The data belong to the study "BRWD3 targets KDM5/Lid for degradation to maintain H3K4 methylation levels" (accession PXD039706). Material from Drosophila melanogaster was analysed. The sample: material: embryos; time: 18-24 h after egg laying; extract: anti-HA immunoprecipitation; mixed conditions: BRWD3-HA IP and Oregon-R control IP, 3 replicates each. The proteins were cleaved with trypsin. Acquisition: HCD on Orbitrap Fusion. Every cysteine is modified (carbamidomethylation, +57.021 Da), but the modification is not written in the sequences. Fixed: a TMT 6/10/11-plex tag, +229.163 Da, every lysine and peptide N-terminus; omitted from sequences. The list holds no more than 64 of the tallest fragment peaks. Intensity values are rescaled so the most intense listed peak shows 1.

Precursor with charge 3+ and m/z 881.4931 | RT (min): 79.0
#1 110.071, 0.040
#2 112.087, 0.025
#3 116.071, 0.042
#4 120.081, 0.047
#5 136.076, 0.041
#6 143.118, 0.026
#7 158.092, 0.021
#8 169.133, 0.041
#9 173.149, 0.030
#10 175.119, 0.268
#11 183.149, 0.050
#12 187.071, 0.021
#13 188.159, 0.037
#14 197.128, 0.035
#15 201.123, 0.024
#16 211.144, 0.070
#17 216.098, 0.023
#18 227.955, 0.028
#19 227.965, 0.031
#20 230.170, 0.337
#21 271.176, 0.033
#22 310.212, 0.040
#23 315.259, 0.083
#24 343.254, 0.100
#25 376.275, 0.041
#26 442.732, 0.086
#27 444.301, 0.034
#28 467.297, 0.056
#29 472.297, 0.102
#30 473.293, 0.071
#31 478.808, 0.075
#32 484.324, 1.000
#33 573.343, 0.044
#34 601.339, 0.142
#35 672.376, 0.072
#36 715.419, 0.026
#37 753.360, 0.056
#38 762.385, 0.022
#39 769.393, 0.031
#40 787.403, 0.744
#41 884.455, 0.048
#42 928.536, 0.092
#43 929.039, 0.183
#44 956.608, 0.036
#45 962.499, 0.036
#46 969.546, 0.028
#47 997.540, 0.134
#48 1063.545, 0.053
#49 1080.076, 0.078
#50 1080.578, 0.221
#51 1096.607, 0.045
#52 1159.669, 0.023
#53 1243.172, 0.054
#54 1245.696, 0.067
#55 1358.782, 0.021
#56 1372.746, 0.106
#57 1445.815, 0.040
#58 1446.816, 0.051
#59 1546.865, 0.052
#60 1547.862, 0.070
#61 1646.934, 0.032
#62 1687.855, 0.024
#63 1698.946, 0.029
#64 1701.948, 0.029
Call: LEEADPLVTSLSSDKDPVLR
How sure: 99%
Error: -0.2 ppm
Explained intensity: 79%
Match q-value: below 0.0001
Protein match: 26S proteasome non-ATPase regulatory subunit 1 (Rpn2, Q9V3P6)
Organism: Drosophila melanogaster
Observed mass: 2641.457 Da
Residues whose order the peaks leave open: S12-D14, K15-D16, P17-L19
Marked peaks: 112.087: Imm-R-NH3; 158.092: y1-NH3; 169.133: int. PV-CO; 175.119: y1; 183.149: int. PL-CO; 187.071: int. AD; 197.128: int. PV; 201.123: int. VT; 211.144: int. PL; 230.170: intact tag; 271.176: y2-NH3; 310.212: int. PLV; 315.259: a1; 343.254: b1; 444.301: a2; 467.297: y4-NH3; 472.297: b2; 473.293: int. DK; 478.808: y6++; 484.324: y4; 573.343: a3; 601.339: b3; 672.376: b4; 769.393: b5-H2O; 787.403: b5; 884.455: b6; 928.536: y15++; 929.039: y15++ M+1; 956.608: y6; 969.546: a7; 997.540: b7; 1080.076: b16++; 1096.607: b8; 1245.696: y9; 1358.782: y10; 1445.815: y11; 1446.816: y11 M+1; 1546.865: y12; 1547.862: y12 M+1